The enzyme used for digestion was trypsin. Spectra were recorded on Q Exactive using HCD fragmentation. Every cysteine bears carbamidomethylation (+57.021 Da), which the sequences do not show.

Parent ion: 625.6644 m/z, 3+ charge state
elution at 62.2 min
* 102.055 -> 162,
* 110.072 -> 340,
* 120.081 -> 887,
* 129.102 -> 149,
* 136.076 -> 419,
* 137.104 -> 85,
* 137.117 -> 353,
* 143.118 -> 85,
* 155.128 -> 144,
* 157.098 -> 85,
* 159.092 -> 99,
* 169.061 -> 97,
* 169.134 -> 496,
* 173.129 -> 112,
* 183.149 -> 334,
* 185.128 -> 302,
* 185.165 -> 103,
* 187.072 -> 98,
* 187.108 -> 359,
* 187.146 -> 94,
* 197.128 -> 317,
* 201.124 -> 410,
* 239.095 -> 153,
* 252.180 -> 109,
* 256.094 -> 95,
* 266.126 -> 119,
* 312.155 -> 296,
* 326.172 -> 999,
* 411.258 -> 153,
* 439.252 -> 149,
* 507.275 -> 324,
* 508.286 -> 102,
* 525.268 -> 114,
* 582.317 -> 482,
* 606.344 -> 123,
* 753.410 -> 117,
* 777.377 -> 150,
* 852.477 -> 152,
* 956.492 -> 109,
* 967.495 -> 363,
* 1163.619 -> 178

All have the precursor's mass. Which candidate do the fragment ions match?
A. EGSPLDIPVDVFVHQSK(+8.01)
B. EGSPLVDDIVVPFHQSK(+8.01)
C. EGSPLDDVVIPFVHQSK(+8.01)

The answer is A. Count the b and y ions that match: 9 for A, 3 for B and 5 for C.

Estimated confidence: high, 99%
Explained peaks: y1 at 155.128 | y4 at 507.275 | y5 at 606.344 | y6 at 753.410 | y7 at 852.477 | y8 at 967.495 | y10 at 1163.619 | y10++ at 582.317 | b2 at 187.072 | y1-H2O at 137.117 | b2-H2O at 169.061 | b3-H2O at 256.094 | a1 at 102.055 | PVD internal at 312.155 | PLD internal at 326.172 | PLDI internal at 439.252 | immonium H at 110.072 | immonium F at 120.081